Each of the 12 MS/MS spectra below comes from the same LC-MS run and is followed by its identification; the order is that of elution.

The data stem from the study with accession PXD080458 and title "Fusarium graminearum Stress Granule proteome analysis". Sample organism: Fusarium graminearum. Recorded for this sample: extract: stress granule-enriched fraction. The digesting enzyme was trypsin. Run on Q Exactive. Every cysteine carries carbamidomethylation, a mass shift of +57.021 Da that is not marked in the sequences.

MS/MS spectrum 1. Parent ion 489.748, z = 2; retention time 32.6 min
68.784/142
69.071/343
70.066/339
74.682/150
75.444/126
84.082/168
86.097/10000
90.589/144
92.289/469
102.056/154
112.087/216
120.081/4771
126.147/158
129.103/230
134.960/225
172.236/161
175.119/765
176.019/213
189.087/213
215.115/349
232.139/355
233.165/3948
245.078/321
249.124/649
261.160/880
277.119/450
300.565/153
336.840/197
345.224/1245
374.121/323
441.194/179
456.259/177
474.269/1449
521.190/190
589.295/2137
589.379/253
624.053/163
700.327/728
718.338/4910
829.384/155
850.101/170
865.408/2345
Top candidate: IFEDEIGR
Assignment confidence: almost certain, 99%
Taxon: Gibberella zeae
Peak annotations:
68.784/142 = n/a
69.071/343 = n/a
70.066/339 = n/a
74.682/150 = n/a
75.444/126 = n/a
84.082/168 = n/a
86.097/10000 = immonium L/I
90.589/144 = n/a
92.289/469 = n/a
102.056/154 = immonium E
112.087/216 = immonium R-NH3
120.081/4771 = immonium F
126.147/158 = n/a
129.103/230 = n/a
134.960/225 = n/a
172.236/161 = n/a
175.119/765 = y1+
176.019/213 = n/a
189.087/213 = n/a
215.115/349 = y2-NH3+
232.139/355 = y2+
233.165/3948 = a2+
245.078/321 = int(ED)
249.124/649 = int(FE-CO)
261.160/880 = b2+
277.119/450 = int(FE)
300.565/153 = n/a
336.840/197 = n/a
345.224/1245 = y3+
374.121/323 = int(EDE)
441.194/179 = n/a
456.259/177 = y4-H2O+
474.269/1449 = y4+
521.190/190 = int(FEDE)
589.295/2137 = y5+
589.379/253 = n/a
624.053/163 = n/a
700.327/728 = y6-H2O+
718.338/4910 = y6+
829.384/155 = n/a
850.101/170 = n/a
865.408/2345 = y7+

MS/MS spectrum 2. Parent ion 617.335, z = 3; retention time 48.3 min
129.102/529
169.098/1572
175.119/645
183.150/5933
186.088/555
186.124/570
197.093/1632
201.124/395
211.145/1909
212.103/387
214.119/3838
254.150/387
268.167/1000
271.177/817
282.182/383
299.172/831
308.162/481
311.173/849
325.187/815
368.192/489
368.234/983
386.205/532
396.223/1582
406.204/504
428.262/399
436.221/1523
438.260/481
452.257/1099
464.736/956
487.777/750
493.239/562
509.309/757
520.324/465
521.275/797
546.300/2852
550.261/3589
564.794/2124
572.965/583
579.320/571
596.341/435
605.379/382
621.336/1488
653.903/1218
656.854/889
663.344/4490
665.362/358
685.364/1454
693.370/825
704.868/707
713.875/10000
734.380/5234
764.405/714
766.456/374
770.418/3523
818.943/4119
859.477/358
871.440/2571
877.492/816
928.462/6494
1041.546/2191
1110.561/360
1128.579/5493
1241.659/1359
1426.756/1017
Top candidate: VNPLGGAISLGHALGSSGSR
Assignment confidence: almost certain, 99%
Taxon: Gibberella zeae
Peak annotations:
129.102/529 = n/a
169.098/1572 = n/a
175.119/645 = y1+
183.150/5933 = int(PL-CO)
186.088/555 = int(GGA)
186.124/570 = a2+
197.093/1632 = b2-NH3+
201.124/395 = int(IS)
211.145/1909 = int(PL)
212.103/387 = int(NP)
214.119/3838 = b2+
254.150/387 = n/a
268.167/1000 = int(PLG)
271.177/817 = n/a
282.182/383 = n/a
299.172/831 = int(LGGA)
308.162/481 = n/a
311.173/849 = b3+
325.187/815 = int(NPL)
368.192/489 = n/a
368.234/983 = n/a
386.205/532 = n/a
396.223/1582 = int(PLGGA)
406.204/504 = y4+
428.262/399 = n/a
436.221/1523 = y9++
438.260/481 = n/a
452.257/1099 = n/a
464.736/956 = y10++
487.777/750 = n/a
493.239/562 = y5+
509.309/757 = int(PLGGAI)
520.324/465 = n/a
521.275/797 = y11++
546.300/2852 = y18+++
550.261/3589 = y6+
564.794/2124 = y12++
572.965/583 = n/a
579.320/571 = n/a
596.341/435 = n/a
605.379/382 = n/a
621.336/1488 = y13++
653.903/1218 = n/a
656.854/889 = y14++
663.344/4490 = y7+
665.362/358 = n/a
685.364/1454 = y15++
693.370/825 = n/a
704.868/707 = y16-H2O++
713.875/10000 = y16++
734.380/5234 = y8+
764.405/714 = n/a
766.456/374 = n/a
770.418/3523 = y17++
818.943/4119 = y18++
859.477/358 = n/a
871.440/2571 = y9+
877.492/816 = n/a
928.462/6494 = y10+
1041.546/2191 = y11+
1110.561/360 = y12-H2O+
1128.579/5493 = y12+
1241.659/1359 = y13+
1426.756/1017 = y16+

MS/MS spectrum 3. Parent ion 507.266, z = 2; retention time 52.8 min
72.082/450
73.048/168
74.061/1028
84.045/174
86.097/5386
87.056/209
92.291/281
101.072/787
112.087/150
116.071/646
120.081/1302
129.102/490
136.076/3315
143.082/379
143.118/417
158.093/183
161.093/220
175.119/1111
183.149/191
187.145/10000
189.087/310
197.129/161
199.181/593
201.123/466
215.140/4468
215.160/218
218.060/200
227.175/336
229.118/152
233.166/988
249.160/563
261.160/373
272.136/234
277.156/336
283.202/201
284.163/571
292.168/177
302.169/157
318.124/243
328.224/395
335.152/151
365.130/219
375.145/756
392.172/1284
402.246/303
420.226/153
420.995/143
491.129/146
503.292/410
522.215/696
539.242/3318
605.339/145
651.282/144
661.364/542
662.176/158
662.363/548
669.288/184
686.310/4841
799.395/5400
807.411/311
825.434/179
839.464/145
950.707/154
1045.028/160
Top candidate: TLLFFGCR
Assignment confidence: almost certain, 99%
Taxon: Gibberella zeae
Peak annotations:
72.082/450 = n/a
73.048/168 = n/a
74.061/1028 = a1+
84.045/174 = n/a
86.097/5386 = immonium L/I
87.056/209 = n/a
92.291/281 = n/a
101.072/787 = n/a
112.087/150 = immonium R-NH3
116.071/646 = n/a
120.081/1302 = immonium F
129.102/490 = n/a
136.076/3315 = n/a
143.082/379 = n/a
143.118/417 = n/a
158.093/183 = y1-NH3+
161.093/220 = n/a
175.119/1111 = y1+
183.149/191 = n/a
187.145/10000 = a2+
189.087/310 = n/a
197.129/161 = b2-H2O+
199.181/593 = int(LL-CO)
201.123/466 = n/a
215.140/4468 = b2+
215.160/218 = n/a
218.060/200 = int(GC)
227.175/336 = int(LL)
229.118/152 = n/a
233.166/988 = int(LF-CO)
249.160/563 = n/a
261.160/373 = int(LF)
272.136/234 = n/a
277.156/336 = n/a
283.202/201 = n/a
284.163/571 = n/a
292.168/177 = n/a
302.169/157 = n/a
318.124/243 = y2-NH3+
328.224/395 = b3+
335.152/151 = y2+
365.130/219 = int(FGC)
375.145/756 = y3-NH3+
392.172/1284 = y3+
402.246/303 = n/a
420.226/153 = n/a
420.995/143 = n/a
491.129/146 = n/a
503.292/410 = n/a
522.215/696 = y4-NH3+
539.242/3318 = y4+
605.339/145 = n/a
651.282/144 = n/a
661.364/542 = n/a
662.176/158 = n/a
662.363/548 = n/a
669.288/184 = y5-NH3+
686.310/4841 = y5+
799.395/5400 = y6+
807.411/311 = n/a
825.434/179 = n/a
839.464/145 = n/a
950.707/154 = n/a
1045.028/160 = n/a

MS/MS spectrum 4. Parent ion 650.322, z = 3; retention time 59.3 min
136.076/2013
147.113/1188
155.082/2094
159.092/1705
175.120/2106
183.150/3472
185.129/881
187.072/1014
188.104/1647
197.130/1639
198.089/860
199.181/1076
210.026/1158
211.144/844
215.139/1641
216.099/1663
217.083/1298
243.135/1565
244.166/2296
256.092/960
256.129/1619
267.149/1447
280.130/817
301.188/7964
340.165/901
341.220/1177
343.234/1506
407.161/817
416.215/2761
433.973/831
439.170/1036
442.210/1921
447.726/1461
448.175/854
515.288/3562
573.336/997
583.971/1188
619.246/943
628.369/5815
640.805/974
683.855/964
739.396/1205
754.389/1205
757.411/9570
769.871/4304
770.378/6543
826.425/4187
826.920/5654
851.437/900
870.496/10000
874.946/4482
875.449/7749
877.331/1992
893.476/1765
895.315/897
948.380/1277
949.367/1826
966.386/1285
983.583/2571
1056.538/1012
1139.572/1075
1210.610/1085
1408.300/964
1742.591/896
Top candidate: NTYDQGESAILELVDGPK
Assignment confidence: almost certain, 99%
Taxon: Gibberella zeae
Peak annotations:
136.076/2013 = immonium Y
147.113/1188 = y1+
155.082/2094 = int(GP)
159.092/1705 = n/a
175.120/2106 = n/a
183.150/3472 = n/a
185.129/881 = int(AI)
187.072/1014 = int(GE)
188.104/1647 = a2+
197.130/1639 = n/a
198.089/860 = b2-H2O+
199.181/1076 = n/a
210.026/1158 = n/a
211.144/844 = n/a
215.139/1641 = int(LE-CO)
216.099/1663 = b2+
217.083/1298 = int(ES)
243.135/1565 = int(LE)
244.166/2296 = y2+
256.092/960 = n/a
256.129/1619 = n/a
267.149/1447 = n/a
280.130/817 = n/a
301.188/7964 = y3+
340.165/901 = n/a
341.220/1177 = n/a
343.234/1506 = n/a
407.161/817 = int(YDQ)
416.215/2761 = y4+
433.973/831 = n/a
439.170/1036 = n/a
442.210/1921 = n/a
447.726/1461 = n/a
448.175/854 = n/a
515.288/3562 = y5+
573.336/997 = n/a
583.971/1188 = n/a
619.246/943 = n/a
628.369/5815 = y6+
640.805/974 = n/a
683.855/964 = n/a
739.396/1205 = y7-H2O+
754.389/1205 = n/a
757.411/9570 = y7+
769.871/4304 = n/a
770.378/6543 = n/a
826.425/4187 = n/a
826.920/5654 = n/a
851.437/900 = n/a
870.496/10000 = y8+
874.946/4482 = n/a
875.449/7749 = n/a
877.331/1992 = b8-H2O+
893.476/1765 = n/a
895.315/897 = n/a
948.380/1277 = b9-H2O+
949.367/1826 = n/a
966.386/1285 = b9+
983.583/2571 = y9+
1056.538/1012 = n/a
1139.572/1075 = n/a
1210.610/1085 = n/a
1408.300/964 = n/a
1742.591/896 = n/a

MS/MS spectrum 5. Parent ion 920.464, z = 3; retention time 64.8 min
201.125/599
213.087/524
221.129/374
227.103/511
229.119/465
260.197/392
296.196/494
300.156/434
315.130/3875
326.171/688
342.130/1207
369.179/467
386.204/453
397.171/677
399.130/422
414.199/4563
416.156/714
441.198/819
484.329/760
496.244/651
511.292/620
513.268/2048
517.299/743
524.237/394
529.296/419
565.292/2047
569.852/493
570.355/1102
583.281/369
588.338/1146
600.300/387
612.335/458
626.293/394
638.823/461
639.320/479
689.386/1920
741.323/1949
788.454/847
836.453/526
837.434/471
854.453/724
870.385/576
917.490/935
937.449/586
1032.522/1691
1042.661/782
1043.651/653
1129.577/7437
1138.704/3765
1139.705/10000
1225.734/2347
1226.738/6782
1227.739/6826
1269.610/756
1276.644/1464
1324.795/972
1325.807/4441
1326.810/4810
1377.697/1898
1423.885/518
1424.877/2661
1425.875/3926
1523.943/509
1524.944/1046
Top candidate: LSITNPEVWNDITFPDEVTAQELK
Assignment confidence: almost certain, 99%
Taxon: Gibberella zeae
Peak annotations:
201.125/599 = b2+
213.087/524 = n/a
221.129/374 = n/a
227.103/511 = n/a
229.119/465 = n/a
260.197/392 = y2+
296.196/494 = b3-H2O+
300.156/434 = n/a
315.130/3875 = n/a
326.171/688 = int(PEV)
342.130/1207 = int(PDE)
369.179/467 = n/a
386.204/453 = n/a
397.171/677 = n/a
399.130/422 = n/a
414.199/4563 = n/a
416.156/714 = int(WND)
441.198/819 = int(PDEV)
484.329/760 = n/a
496.244/651 = n/a
511.292/620 = b5-H2O+
513.268/2048 = n/a
517.299/743 = y4+
524.237/394 = n/a
529.296/419 = b5+
565.292/2047 = y10++
569.852/493 = n/a
570.355/1102 = n/a
583.281/369 = n/a
588.338/1146 = y5+
600.300/387 = n/a
612.335/458 = n/a
626.293/394 = int(PEVWN)
638.823/461 = y11++
639.320/479 = y11++ 13C
689.386/1920 = y6+
741.323/1949 = int(PEVWND)
788.454/847 = y7+
836.453/526 = b8-H2O+
837.434/471 = b8-NH3+
854.453/724 = b8+
870.385/576 = n/a
917.490/935 = y8+
937.449/586 = n/a
1032.522/1691 = y9+
1042.661/782 = n/a
1043.651/653 = n/a
1129.577/7437 = y10+
1138.704/3765 = n/a
1139.705/10000 = n/a
1225.734/2347 = n/a
1226.738/6782 = n/a
1227.739/6826 = n/a
1269.610/756 = b11+
1276.644/1464 = y11+
1324.795/972 = n/a
1325.807/4441 = n/a
1326.810/4810 = n/a
1377.697/1898 = y12+
1423.885/518 = n/a
1424.877/2661 = n/a
1425.875/3926 = n/a
1523.943/509 = n/a
1524.944/1046 = n/a
Another precursor seems to contribute: NAEVVVSPPALYLPLVR, 2+, precursor 919.03. Ions: b3+ 315.130, b4+ 414.199, y4+ 484.329, b5+ 513.268, b6+ 612.335, y10+ 1138.704, y11+ 1225.734, y12+ 1324.795

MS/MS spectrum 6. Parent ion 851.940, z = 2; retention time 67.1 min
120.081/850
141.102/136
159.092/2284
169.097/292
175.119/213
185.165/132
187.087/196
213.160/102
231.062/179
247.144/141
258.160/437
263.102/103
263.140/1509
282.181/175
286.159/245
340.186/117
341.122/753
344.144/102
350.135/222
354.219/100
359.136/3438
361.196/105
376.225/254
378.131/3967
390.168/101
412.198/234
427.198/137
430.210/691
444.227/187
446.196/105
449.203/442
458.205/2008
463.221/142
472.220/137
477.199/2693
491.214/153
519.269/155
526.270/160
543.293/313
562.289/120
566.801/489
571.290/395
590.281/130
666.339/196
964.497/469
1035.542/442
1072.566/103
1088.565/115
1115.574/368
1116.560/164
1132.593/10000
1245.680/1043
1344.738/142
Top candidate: GDWVIPAIGQFGTWR
Assignment confidence: almost certain, 99%
Taxon: Gibberella zeae
Peak annotations:
120.081/850 = immonium F
141.102/136 = int(PA-CO)
159.092/2284 = immonium W
169.097/292 = int(PA)
175.119/213 = y1+
185.165/132 = int(VI-CO)
187.087/196 = n/a
213.160/102 = int(VI)
231.062/179 = n/a
247.144/141 = n/a
258.160/437 = n/a
263.102/103 = n/a
263.140/1509 = n/a
282.181/175 = int(IPA)
286.159/245 = n/a
340.186/117 = n/a
341.122/753 = b3-H2O+
344.144/102 = n/a
350.135/222 = n/a
354.219/100 = n/a
359.136/3438 = b3+
361.196/105 = y2+
376.225/254 = n/a
378.131/3967 = n/a
390.168/101 = n/a
412.198/234 = n/a
427.198/137 = n/a
430.210/691 = a4+
444.227/187 = n/a
446.196/105 = n/a
449.203/442 = n/a
458.205/2008 = b4+
463.221/142 = n/a
472.220/137 = n/a
477.199/2693 = n/a
491.214/153 = n/a
519.269/155 = y4+
526.270/160 = n/a
543.293/313 = a5+
562.289/120 = n/a
566.801/489 = y10++
571.290/395 = b5+
590.281/130 = n/a
666.339/196 = y5+
964.497/469 = y8+
1035.542/442 = y9+
1072.566/103 = n/a
1088.565/115 = n/a
1115.574/368 = y10-NH3+
1116.560/164 = n/a
1132.593/10000 = y10+
1245.680/1043 = y11+
1344.738/142 = y12+

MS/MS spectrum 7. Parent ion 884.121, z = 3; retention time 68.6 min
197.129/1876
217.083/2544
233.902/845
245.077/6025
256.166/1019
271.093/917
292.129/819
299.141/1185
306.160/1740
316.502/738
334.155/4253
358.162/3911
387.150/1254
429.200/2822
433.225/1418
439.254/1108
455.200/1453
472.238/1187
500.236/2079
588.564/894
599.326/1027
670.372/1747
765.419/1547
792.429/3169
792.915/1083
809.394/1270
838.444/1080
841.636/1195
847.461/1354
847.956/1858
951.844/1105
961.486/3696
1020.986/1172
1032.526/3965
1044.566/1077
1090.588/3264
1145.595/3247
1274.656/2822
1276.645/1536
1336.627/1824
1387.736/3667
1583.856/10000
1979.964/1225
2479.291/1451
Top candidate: DEIAAIYYQPVLELAYQASTVHR
Assignment confidence: almost certain, 99%
Taxon: Gibberella zeae
Peak annotations:
197.129/1876 = int(PV)
217.083/2544 = a2+
233.902/845 = n/a
245.077/6025 = b2+
256.166/1019 = int(IAA)
271.093/917 = n/a
292.129/819 = int(YQ)
299.141/1185 = n/a
306.160/1740 = n/a
316.502/738 = n/a
334.155/4253 = n/a
358.162/3911 = b3+
387.150/1254 = n/a
429.200/2822 = b4+
433.225/1418 = n/a
439.254/1108 = int(PVLE)
455.200/1453 = n/a
472.238/1187 = y8-H2O++
500.236/2079 = b5+
588.564/894 = n/a
599.326/1027 = y5+
670.372/1747 = y6+
765.419/1547 = n/a
792.429/3169 = y14++
792.915/1083 = n/a
809.394/1270 = n/a
838.444/1080 = n/a
841.636/1195 = n/a
847.461/1354 = y15-H2O++
847.956/1858 = y15-NH3++
951.844/1105 = n/a
961.486/3696 = y8+
1020.986/1172 = n/a
1032.526/3965 = y9+
1044.566/1077 = n/a
1090.588/3264 = n/a
1145.595/3247 = n/a
1274.656/2822 = y11+
1276.645/1536 = n/a
1336.627/1824 = n/a
1387.736/3667 = y12+
1583.856/10000 = y14+
1979.964/1225 = n/a
2479.291/1451 = n/a

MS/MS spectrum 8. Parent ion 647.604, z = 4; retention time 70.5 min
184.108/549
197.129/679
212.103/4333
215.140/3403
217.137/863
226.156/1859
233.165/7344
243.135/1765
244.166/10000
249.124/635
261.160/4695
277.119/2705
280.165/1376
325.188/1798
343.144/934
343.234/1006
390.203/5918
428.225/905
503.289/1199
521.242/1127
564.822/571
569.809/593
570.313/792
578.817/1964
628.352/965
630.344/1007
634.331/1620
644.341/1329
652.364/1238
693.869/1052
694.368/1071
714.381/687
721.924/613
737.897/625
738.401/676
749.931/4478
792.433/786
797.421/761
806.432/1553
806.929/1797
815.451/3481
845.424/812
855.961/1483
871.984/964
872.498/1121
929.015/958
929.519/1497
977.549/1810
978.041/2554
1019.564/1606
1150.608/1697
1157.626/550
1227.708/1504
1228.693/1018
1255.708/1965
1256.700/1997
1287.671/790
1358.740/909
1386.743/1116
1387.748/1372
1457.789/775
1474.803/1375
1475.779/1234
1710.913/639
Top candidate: LFEIMPNIMGALRPIYFTHVPK
Assignment confidence: almost certain, 99%
Taxon: Gibberella zeae
Peak annotations:
184.108/549 = int(PN-CO)
197.129/679 = int(VP)
212.103/4333 = int(PN)
215.140/3403 = int(EI-CO)
217.137/863 = n/a
226.156/1859 = y2-H2O+
233.165/7344 = a2+
243.135/1765 = int(EI)
244.166/10000 = y2+
249.124/635 = int(FT)
261.160/4695 = b2+
277.119/2705 = int(FE)
280.165/1376 = n/a
325.188/1798 = int(PNI)
343.144/934 = int(MPN)
343.234/1006 = y3+
390.203/5918 = b3+
428.225/905 = n/a
503.289/1199 = b4+
521.242/1127 = int(FEIM)
564.822/571 = n/a
569.809/593 = n/a
570.313/792 = n/a
578.817/1964 = n/a
628.352/965 = n/a
630.344/1007 = n/a
634.331/1620 = b5+
644.341/1329 = n/a
652.364/1238 = n/a
693.869/1052 = n/a
694.368/1071 = n/a
714.381/687 = n/a
721.924/613 = n/a
737.897/625 = n/a
738.401/676 = n/a
749.931/4478 = y13++
792.433/786 = b14++
797.421/761 = n/a
806.432/1553 = n/a
806.929/1797 = n/a
815.451/3481 = y14++
845.424/812 = b7+
855.961/1483 = n/a
871.984/964 = n/a
872.498/1121 = n/a
929.015/958 = y16++
929.519/1497 = y16++ 13C
977.549/1810 = y17++
978.041/2554 = n/a
1019.564/1606 = n/a
1150.608/1697 = n/a
1157.626/550 = n/a
1227.708/1504 = n/a
1228.693/1018 = n/a
1255.708/1965 = n/a
1256.700/1997 = n/a
1287.671/790 = n/a
1358.740/909 = n/a
1386.743/1116 = n/a
1387.748/1372 = n/a
1457.789/775 = n/a
1474.803/1375 = n/a
1475.779/1234 = n/a
1710.913/639 = n/a

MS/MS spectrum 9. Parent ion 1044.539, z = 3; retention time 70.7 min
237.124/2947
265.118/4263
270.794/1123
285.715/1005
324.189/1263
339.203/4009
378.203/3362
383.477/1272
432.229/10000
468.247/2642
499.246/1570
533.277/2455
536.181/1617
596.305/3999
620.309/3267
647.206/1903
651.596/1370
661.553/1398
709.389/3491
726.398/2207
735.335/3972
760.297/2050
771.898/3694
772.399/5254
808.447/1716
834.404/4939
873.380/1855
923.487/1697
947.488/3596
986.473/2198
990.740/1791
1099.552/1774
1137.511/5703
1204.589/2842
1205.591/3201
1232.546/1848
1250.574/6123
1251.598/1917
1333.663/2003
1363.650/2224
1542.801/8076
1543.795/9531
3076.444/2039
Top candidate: TYIICENDQLLLLPLQEQLVDSTPGMK
Assignment confidence: highly likely, 90%
Peak annotations:
237.124/2947 = a2+
265.118/4263 = b2+
270.794/1123 = n/a
285.715/1005 = n/a
324.189/1263 = n/a
339.203/4009 = int(PLQ)
378.203/3362 = b3+
383.477/1272 = n/a
432.229/10000 = y4+
468.247/2642 = int(PLQE)
499.246/1570 = n/a
533.277/2455 = y5+
536.181/1617 = n/a
596.305/3999 = int(PLQEQ)
620.309/3267 = y6+
647.206/1903 = n/a
651.596/1370 = n/a
661.553/1398 = n/a
709.389/3491 = int(PLQEQL)
726.398/2207 = n/a
735.335/3972 = y7+
760.297/2050 = n/a
771.898/3694 = y14++
772.399/5254 = y14++ 13C
808.447/1716 = n/a
834.404/4939 = y8+
873.380/1855 = n/a
923.487/1697 = n/a
947.488/3596 = y9+
986.473/2198 = n/a
990.740/1791 = n/a
1099.552/1774 = n/a
1137.511/5703 = n/a
1204.589/2842 = y11+
1205.591/3201 = y11+ 13C
1232.546/1848 = n/a
1250.574/6123 = b10+
1251.598/1917 = n/a
1333.663/2003 = n/a
1363.650/2224 = b11+
1542.801/8076 = n/a
1543.795/9531 = n/a
3076.444/2039 = n/a

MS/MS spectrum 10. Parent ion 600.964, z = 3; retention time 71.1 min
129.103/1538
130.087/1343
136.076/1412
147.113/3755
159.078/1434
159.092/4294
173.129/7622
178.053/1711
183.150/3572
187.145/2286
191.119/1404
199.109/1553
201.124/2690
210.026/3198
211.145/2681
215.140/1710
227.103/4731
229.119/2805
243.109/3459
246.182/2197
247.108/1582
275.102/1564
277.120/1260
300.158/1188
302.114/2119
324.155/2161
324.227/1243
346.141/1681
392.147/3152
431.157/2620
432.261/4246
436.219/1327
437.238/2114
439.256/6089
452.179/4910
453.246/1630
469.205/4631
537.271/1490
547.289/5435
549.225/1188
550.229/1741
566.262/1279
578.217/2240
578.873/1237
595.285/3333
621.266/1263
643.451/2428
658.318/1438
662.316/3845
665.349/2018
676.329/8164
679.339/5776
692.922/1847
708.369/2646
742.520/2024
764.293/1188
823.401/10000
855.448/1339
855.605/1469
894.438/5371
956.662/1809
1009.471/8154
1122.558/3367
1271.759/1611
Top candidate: AGNPEPLLDAFEDWVK
Assignment confidence: almost certain, 99%
Taxon: Gibberella zeae
Peak annotations:
129.103/1538 = y1-H2O+
130.087/1343 = y1-NH3+
136.076/1412 = n/a
147.113/3755 = y1+
159.078/1434 = n/a
159.092/4294 = immonium W
173.129/7622 = n/a
178.053/1711 = n/a
183.150/3572 = int(PL-CO)
187.145/2286 = n/a
191.119/1404 = n/a
199.109/1553 = int(PE-CO)
201.124/2690 = int(LD-CO)
210.026/3198 = n/a
211.145/2681 = int(PL)
215.140/1710 = n/a
227.103/4731 = int(PE)
229.119/2805 = int(LD)
243.109/3459 = b3+
246.182/2197 = y2+
247.108/1582 = n/a
275.102/1564 = n/a
277.120/1260 = int(FE)
300.158/1188 = int(LDA)
302.114/2119 = int(DW)
324.155/2161 = int(PEP)
324.227/1243 = int(PLL)
346.141/1681 = n/a
392.147/3152 = int(FED)
431.157/2620 = int(EDW)
432.261/4246 = y3+
436.219/1327 = n/a
437.238/2114 = int(PEPL)
439.256/6089 = int(PLLD)
452.179/4910 = b5-NH3+
453.246/1630 = n/a
469.205/4631 = b5+
537.271/1490 = n/a
547.289/5435 = y4+
549.225/1188 = n/a
550.229/1741 = n/a
566.262/1279 = b6+
578.217/2240 = n/a
578.873/1237 = n/a
595.285/3333 = precursor-NH3+++
621.266/1263 = n/a
643.451/2428 = n/a
658.318/1438 = y5-H2O+
662.316/3845 = b7-NH3+
665.349/2018 = int(PEPLLD)
676.329/8164 = y5+
679.339/5776 = b7+
692.922/1847 = n/a
708.369/2646 = n/a
742.520/2024 = n/a
764.293/1188 = n/a
823.401/10000 = y6+
855.448/1339 = n/a
855.605/1469 = n/a
894.438/5371 = y7+
956.662/1809 = n/a
1009.471/8154 = y8+
1122.558/3367 = y9+
1271.759/1611 = n/a

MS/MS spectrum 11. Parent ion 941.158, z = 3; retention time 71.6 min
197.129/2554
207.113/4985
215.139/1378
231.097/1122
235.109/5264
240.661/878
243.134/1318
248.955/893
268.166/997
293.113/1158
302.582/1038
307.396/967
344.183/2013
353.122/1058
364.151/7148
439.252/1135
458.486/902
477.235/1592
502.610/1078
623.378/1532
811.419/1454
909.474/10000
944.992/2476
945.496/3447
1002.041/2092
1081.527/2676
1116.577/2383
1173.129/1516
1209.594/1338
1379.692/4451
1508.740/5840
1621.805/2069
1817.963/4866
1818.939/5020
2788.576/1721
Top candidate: AYEILTELAPVIEGLQSEQEAAYRK
Assignment confidence: highly likely, 90%
Taxon: Gibberella zeae
Peak annotations:
197.129/2554 = int(PV)
207.113/4985 = a2+
215.139/1378 = int(LT)
231.097/1122 = int(TE)
235.109/5264 = b2+
240.661/878 = n/a
243.134/1318 = int(EI)
248.955/893 = n/a
268.166/997 = int(APV)
293.113/1158 = int(YE)
302.582/1038 = n/a
307.396/967 = n/a
344.183/2013 = int(LTE)
353.122/1058 = n/a
364.151/7148 = b3+
439.252/1135 = n/a
458.486/902 = n/a
477.235/1592 = b4+
502.610/1078 = n/a
623.378/1532 = n/a
811.419/1454 = y14++
909.474/10000 = y16++
944.992/2476 = y17++
945.496/3447 = y17++ 13C
1002.041/2092 = n/a
1081.527/2676 = y9+
1116.577/2383 = y20++
1173.129/1516 = y21++
1209.594/1338 = y10+
1379.692/4451 = y12+
1508.740/5840 = y13+
1621.805/2069 = y14+
1817.963/4866 = y16+
1818.939/5020 = n/a
2788.576/1721 = n/a

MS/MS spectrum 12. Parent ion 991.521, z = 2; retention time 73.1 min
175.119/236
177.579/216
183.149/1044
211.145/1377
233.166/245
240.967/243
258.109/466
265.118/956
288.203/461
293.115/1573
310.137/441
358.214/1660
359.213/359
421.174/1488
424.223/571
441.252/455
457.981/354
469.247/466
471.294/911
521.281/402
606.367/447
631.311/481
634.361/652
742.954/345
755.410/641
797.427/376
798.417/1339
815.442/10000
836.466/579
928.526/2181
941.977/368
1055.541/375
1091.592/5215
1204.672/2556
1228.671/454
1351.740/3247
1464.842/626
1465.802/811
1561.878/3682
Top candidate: YEQPIFIYIPPFGELR
Assignment confidence: almost certain, 99%
Peak annotations:
175.119/236 = y1+
177.579/216 = n/a
183.149/1044 = int(PI-CO)
211.145/1377 = int(PI)
233.166/245 = n/a
240.967/243 = n/a
258.109/466 = int(EQ)
265.118/956 = a2+
288.203/461 = y2+
293.115/1573 = b2+
310.137/441 = n/a
358.214/1660 = int(PIF)
359.213/359 = n/a
421.174/1488 = b3+
424.223/571 = int(FIY)
441.252/455 = n/a
457.981/354 = n/a
469.247/466 = n/a
471.294/911 = int(PIFI)
521.281/402 = n/a
606.367/447 = n/a
631.311/481 = b5+
634.361/652 = int(PIFIY)
742.954/345 = n/a
755.410/641 = n/a
797.427/376 = y7-H2O+
798.417/1339 = y7-NH3+
815.442/10000 = y7+
836.466/579 = y14-H2O++
928.526/2181 = y8+
941.977/368 = n/a
1055.541/375 = n/a
1091.592/5215 = y9+
1204.672/2556 = y10+
1228.671/454 = n/a
1351.740/3247 = y11+
1464.842/626 = n/a
1465.802/811 = n/a
1561.878/3682 = y13+